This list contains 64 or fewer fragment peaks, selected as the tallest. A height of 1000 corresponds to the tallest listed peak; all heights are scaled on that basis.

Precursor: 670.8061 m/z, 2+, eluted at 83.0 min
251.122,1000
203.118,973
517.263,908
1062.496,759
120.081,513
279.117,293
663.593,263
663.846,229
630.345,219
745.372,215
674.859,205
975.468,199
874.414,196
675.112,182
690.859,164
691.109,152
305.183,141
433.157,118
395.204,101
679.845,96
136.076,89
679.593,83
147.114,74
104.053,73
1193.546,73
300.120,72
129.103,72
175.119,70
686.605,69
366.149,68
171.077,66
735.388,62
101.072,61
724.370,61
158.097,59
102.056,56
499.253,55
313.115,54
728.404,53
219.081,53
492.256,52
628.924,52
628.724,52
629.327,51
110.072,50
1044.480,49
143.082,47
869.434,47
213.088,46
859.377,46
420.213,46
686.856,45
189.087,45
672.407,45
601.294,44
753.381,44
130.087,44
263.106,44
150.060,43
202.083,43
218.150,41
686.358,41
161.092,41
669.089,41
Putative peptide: FMSTEDIPDSAK
Est. probability: 99%
Precursor error: +0.8 ppm
Matched intensity: 59%
Bonds covered: 11 of 11
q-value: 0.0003
Organism: Gallus gallus
Observed mass: 1339.598 Da
Residues the ladder does not order: none
Peak identities:
  102.056 imm E
  104.053 imm M
  120.081 imm F
  129.103 y(1)-H2O
  130.087 y(1)-NH3
  147.114 y(1)
  161.092 int ST-CO
  171.077 int ST-H2O
  189.087 int ST
  213.088 int PD
  218.150 y(2)
  219.081 int MS
  251.122 a(2)
  279.117 b(2)
  300.120 int PDS
  305.183 y(3)
  366.149 b(3)
  420.213 y(4)
  433.157 int STED
  499.253 y(5)-H2O
  517.263 y(5)
  630.345 y(6)
  745.372 y(7)
  874.414 y(8)
  975.468 y(9)
  1044.480 y(10)-H2O
  1062.496 y(10)
  1193.546 y(11)

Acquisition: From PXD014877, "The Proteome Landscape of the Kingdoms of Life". The sample: organism: Gallus gallus; fraction: high-pH fraction 7. Proteins were cut into peptides with trypsin. MS2 spectra: HCD, acquired on Q Exactive.